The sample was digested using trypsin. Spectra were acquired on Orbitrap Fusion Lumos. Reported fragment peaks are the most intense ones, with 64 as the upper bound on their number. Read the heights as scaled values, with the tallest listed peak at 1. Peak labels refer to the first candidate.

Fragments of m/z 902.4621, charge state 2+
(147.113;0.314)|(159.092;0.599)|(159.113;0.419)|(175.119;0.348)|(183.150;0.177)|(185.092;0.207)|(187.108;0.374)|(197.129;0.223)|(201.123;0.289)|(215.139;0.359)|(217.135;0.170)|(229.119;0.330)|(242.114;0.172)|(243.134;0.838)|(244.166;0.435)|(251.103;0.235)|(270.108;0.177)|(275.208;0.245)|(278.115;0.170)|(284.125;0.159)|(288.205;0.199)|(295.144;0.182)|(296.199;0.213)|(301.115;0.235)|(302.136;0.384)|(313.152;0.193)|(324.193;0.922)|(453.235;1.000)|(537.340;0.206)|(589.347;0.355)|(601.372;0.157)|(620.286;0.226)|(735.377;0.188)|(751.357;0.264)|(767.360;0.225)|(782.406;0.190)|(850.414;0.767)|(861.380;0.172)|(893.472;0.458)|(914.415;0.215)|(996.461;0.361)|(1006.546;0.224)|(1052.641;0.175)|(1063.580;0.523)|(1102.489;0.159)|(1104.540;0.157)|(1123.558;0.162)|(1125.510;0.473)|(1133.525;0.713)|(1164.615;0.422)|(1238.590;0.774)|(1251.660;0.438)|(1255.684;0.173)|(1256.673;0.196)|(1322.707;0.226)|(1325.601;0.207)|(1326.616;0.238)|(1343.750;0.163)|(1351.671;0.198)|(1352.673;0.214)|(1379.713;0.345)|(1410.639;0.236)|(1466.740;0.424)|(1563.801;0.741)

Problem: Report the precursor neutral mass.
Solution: Computed: 1802.910 Da. Method: (m/z − 1.00728) × 2.

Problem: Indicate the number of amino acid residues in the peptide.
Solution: 15 residues in total.

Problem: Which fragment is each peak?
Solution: 147.113 y1+; 275.208 y2+; 296.199 a3+; 324.193 b3+; 453.235 b4+; 537.340 y4+; 996.461 y8+; 1125.510 y9+; 1238.590 y10+; 1351.671 y11+; 1352.673 y11+ iso1

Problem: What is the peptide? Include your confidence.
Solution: (pyro)-QVIEILENDDDYVKK
Match probability: 90%
Competing matches: nothing close

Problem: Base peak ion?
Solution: m/z 453.235 is assigned as b4+, that is, the first 4 residues (QVIE), charge 1+.

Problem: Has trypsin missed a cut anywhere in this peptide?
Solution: Missed cleavages: 1; C-terminal to K14.